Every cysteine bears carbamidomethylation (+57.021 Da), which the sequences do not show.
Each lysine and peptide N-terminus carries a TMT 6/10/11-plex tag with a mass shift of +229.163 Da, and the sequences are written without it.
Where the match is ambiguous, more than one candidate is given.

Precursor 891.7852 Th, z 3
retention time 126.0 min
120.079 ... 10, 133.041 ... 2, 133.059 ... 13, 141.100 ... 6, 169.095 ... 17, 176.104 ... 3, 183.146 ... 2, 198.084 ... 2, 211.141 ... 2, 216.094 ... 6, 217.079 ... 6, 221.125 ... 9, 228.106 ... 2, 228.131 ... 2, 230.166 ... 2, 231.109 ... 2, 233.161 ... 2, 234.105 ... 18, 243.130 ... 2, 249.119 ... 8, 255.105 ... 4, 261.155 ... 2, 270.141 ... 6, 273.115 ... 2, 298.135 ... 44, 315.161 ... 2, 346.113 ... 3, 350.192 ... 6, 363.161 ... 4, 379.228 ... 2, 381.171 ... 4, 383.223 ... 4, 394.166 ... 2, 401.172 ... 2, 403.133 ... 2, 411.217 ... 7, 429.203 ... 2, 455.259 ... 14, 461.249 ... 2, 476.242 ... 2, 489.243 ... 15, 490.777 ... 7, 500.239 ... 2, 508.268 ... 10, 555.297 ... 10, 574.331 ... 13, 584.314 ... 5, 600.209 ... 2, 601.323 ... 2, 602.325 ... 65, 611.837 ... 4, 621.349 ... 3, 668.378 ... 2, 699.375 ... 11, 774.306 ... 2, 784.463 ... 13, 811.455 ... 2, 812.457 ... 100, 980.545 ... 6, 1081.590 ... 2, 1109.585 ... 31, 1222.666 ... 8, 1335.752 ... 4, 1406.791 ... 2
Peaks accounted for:
- 133.059: y1
- 234.105: y2
- 381.171: y3
- 489.243: b3
- 602.325: b4
- 699.375: b5
- 812.457: b6
- 980.545: b8
- 1109.585: b9
- 1222.666: b10
- 1335.752: b11
- 1406.791: b12
- 216.094: y2-H2O
- 217.079: y2-NH3
- 363.161: y3-H2O
- 476.242: y4-H2O
- 584.314: b4-H2O
- 461.249: a3
- 574.331: a4
- 784.463: a6
- 1081.590: a9
- 141.100: int. PA-CO
- 169.095: int. PA
- 183.146: int. IP-CO
- 211.141: int. IP
- 221.125: int. FT-CO
- 228.131: int. QV
- 231.109: int. FT-H2O
- 233.161: int. IF-CO
- 243.130: int. EI
- 249.119: int. FT
- 255.105: int. GSQ-H2O
- 261.155: int. IF
- 273.115: int. GSQ
- 298.135: int. PAE
- 315.161: int. SQV
- 346.113: int. AGGC
- 379.228: int. PLPA
- 411.217: int. LPAE
- 508.268: int. PLPAE
- 621.349: int. PLPAEI
- 120.079: imm. F
- 133.041: imm. C(cam)
- 230.166: whole tag
Potential peptides:
1) DGSIPLPAEILAGGCAGGSQVIFTN 0.99
Mods: only the fixed ones | Monoisotopic mass: 2672.3683 Da | Error: -12.9 ppm | Protein match: Electrogenic aspartate/glutamate antiporter SLC25A12, mitochondrial (Slc25a12, Q8BH59) | Protein positions: 421-445 | Order taken from the database: D1-S3, P7-A8, G13-I22

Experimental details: The sample comes from Mus musculus. Experimental condition: run type: fraction series; material: striatum; mixed conditions: vehicle + L-dopa and sitagliptin + L-dopa; fraction: fraction 05. Digested with trypsin. For these measurements the instrument was Orbitrap Exploris 240 and fragmentation was done by HCD.